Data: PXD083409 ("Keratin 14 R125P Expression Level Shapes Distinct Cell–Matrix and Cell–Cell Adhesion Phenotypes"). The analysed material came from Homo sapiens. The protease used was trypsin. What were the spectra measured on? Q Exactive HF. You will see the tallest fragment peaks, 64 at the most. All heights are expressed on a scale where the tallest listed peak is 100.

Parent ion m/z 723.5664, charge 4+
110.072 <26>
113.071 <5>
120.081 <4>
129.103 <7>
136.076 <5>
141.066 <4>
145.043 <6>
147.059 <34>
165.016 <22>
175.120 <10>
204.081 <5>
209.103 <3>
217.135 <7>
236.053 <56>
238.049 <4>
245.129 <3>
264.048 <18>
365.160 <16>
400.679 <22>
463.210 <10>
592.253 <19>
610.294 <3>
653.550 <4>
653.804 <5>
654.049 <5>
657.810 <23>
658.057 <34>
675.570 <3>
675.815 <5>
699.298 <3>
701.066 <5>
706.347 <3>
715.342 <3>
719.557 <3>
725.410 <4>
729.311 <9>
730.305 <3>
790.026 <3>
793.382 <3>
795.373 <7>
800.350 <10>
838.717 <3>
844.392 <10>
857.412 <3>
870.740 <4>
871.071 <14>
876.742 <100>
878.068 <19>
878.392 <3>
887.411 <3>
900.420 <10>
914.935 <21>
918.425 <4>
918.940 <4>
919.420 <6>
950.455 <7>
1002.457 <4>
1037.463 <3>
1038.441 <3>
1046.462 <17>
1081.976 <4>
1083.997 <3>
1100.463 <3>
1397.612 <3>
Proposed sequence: no reliable match
Observed mass: 2890.236 Da